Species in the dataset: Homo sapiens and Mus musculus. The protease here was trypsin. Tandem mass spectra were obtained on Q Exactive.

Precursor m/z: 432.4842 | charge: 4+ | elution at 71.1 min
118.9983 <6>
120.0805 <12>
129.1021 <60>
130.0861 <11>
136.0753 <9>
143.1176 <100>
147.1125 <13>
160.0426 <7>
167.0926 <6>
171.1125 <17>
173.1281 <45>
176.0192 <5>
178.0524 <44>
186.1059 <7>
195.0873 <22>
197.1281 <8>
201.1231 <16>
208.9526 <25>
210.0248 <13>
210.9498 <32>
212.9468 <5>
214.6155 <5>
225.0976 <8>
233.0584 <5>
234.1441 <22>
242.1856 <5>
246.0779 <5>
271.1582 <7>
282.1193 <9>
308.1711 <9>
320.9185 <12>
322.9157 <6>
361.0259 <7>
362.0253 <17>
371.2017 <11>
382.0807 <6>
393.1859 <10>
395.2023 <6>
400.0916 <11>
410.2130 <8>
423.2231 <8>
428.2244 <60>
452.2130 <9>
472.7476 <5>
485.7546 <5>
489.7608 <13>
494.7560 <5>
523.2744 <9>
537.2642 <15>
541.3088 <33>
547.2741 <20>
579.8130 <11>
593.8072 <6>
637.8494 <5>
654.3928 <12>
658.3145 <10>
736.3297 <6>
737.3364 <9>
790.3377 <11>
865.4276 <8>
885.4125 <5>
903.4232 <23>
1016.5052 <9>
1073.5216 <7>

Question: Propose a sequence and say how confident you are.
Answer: GILKKGDECELLGHSK, 0.99

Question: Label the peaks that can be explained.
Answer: y1-H2O 129.10, y1-NH3 130.09, a2 143.12, y1 147.11, b2 171.11, y3(2+) 186.11, y4(2+) 214.62, y2 234.14, y5(2+) 271.16, int GHS 282.12, int LGH 308.17, y3 371.20, int LGHS 395.20, y4-H2O 410.21, y4 428.22, b9(2+) 472.75, b10(2+) 537.26, y5 541.31, b11(2+) 593.81, y6 654.39, y12(2+) 658.31, b10 1073.52

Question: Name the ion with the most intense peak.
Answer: The peak at m/z 143.1176 is assigned to a2, which represents the first 2 residues (GI), charge 1+, minus CO.